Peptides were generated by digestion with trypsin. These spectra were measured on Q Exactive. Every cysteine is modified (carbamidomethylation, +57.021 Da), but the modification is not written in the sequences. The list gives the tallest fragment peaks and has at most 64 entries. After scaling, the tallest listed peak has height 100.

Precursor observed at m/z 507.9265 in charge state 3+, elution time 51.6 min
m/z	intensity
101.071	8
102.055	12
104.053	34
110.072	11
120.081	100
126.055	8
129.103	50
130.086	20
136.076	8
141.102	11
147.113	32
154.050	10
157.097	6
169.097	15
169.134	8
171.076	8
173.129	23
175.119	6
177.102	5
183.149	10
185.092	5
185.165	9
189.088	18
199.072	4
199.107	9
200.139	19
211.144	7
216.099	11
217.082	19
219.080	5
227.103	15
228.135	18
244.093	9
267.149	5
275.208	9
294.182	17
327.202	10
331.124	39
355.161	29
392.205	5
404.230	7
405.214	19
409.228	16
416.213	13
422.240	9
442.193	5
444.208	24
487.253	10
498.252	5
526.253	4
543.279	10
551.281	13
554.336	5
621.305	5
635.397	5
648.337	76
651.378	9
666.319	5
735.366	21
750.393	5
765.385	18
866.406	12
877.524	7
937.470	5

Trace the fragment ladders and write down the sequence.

The uncharged mass of the precursor at m/z 507.9265 (3+) is 1520.758 Da.

Take water plus a proton (19.018) as the start and read the y series from the C-terminus:
y1 147.113: +128.095 = K
y2 294.182: +147.069 = F
y3 422.240: +128.058 = Q
y4 551.281: +129.041 = E
y5 648.337: +97.056 = P
y6 735.366: +87.029 = S
y7 866.406: +131.040 = M
Intact peptide (MH+) less the final y ion: 655.36 = a stretch that the mass alone does not identify

Reading the b ions from the N-terminus, with a proton (1.007) as the start:
b2 217.082: +216.075 = possibly D + T, or E + S
b3 331.124: +114.042 = N
b4 444.208: +113.084 = L/I
b5 543.279: +99.071 = V

Across the two ladders, b 543.279 to the complement of y 866.406: 113.09 = L/I

Reading, N- to C-terminus: {216.075}NLVLMSPEQFK (unresolved stretches are given as masses). L is written for L/I.

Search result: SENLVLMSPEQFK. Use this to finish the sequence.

216.075 Da is SE, whose residues add up to 216.075.
Peptide mass: 1520.754 Da (calculated).

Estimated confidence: 99%
Peak labels: 101.071 = immonium Q, 102.055 = immonium E, 104.053 = immonium M, 120.081 = immonium F, 129.103 = y1-H2O, 130.086 = y1-NH3, 147.113 = y1, 157.097 = internal SP-CO, 185.092 = internal SP, 189.088 = a2, 199.072 = b2-H2O, 199.107 = internal PE-CO, 200.139 = internal NL-CO, 216.099 = internal EN-CO, 217.082 = b2, 219.080 = internal MS, 227.103 = internal PE, 228.135 = internal NL, 244.093 = internal EN, 294.182 = y2, 327.202 = internal NLV, 331.124 = b3, 355.161 = internal PEQ, 404.230 = y3-H2O, 405.214 = y3-NH3, 422.240 = y3, 442.193 = internal SPEQ, 444.208 = b4, 526.253 = b5-NH3, 543.279 = b5, 551.281 = y4, 648.337 = y5, 735.366 = y6, 866.406 = y7
Likely interfering peptide: SLTNNIEILLPHR (3+), giving 175.119 = y1, 409.228 = y3, 416.213 = b4, 635.397 = y5, 877.524 = y7